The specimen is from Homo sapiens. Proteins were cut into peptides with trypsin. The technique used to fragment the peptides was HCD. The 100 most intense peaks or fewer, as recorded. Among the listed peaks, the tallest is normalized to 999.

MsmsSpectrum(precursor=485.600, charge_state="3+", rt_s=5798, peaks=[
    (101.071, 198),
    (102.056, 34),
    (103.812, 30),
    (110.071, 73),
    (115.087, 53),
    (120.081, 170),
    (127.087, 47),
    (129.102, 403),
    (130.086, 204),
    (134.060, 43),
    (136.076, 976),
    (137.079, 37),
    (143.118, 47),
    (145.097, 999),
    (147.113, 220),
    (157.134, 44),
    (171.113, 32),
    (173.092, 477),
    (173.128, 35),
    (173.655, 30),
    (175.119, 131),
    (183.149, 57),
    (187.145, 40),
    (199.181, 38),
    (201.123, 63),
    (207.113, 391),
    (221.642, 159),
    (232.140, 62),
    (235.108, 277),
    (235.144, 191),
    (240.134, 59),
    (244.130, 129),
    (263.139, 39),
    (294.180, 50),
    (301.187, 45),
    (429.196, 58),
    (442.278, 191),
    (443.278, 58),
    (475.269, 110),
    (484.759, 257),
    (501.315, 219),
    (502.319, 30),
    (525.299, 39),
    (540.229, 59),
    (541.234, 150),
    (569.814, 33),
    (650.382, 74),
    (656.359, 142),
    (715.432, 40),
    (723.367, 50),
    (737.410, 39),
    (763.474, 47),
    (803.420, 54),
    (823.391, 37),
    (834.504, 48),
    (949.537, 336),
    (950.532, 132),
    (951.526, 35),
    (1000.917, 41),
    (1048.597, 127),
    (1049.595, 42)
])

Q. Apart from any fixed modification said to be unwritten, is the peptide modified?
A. Yes, it is modified: deamidation on N6.

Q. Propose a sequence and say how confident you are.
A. TAAYVN(deam)AIEKVFK
Est. probability: 99%

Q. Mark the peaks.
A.
m/z 102.056: Imm-E
m/z 120.081: Imm-F
m/z 129.102: y1-H2O
m/z 130.086: y1-NH3
m/z 136.076: Imm-Y
m/z 137.079: Imm-Y iso1
m/z 145.097: a2
m/z 147.113: y1
m/z 173.092: b2
m/z 207.113: AY-CO internal
m/z 235.108: AY internal
m/z 235.144: YV-CO internal
m/z 244.130: b3
m/z 263.139: YV internal
m/z 294.180: y2
m/z 429.196: N(deam)AIE internal
m/z 475.269: y8^2
m/z 650.382: y5
m/z 763.474: y6
m/z 834.504: y7
m/z 949.537: y8
m/z 950.532: y8 iso1
m/z 1048.597: y9
m/z 1049.595: y9 iso1

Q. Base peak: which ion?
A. For m/z 145.097, the assignment is a2: the first 2 residues (TA), charge 1+, minus CO.

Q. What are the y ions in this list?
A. y1, y2, y5, y6, y7, y8 and y9.

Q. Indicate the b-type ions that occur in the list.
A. b2 and b3.